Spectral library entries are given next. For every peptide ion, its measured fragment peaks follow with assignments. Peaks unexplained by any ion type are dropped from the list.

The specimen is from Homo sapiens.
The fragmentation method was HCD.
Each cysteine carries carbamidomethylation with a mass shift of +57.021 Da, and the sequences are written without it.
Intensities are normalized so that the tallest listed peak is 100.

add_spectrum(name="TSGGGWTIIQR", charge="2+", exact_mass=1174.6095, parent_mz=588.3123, peaks={
    1074.576: (5, "y10"),
    987.538: (68, "y9"),
    930.516: (22, "y8"),
    873.493: (24, "y7"),
    816.471: (28, "y6"),
    742.354: (6, "b8-H2O"),
    630.394: (100, "y5"),
    546.233: (6, "b6"),
    529.346: (35, "y4"),
    528.221: (10, "b6-H2O"),
    518.234: (6, "a6"),
    416.262: (48, "y3"),
    342.141: (12, "b5-H2O"),
    303.178: (29, "y2"),
    286.150: (3, "y2-NH3"),
    228.098: (18, "b3-H2O"),
    189.087: (27, "b2"),
    175.119: (26, "y1"),
    171.077: (9, "b2-H2O"),
    161.092: (33, "a2"),
    159.092: (10, "imm. W"),
    145.061: (4, "int(SG)")
})
P(correct): 99%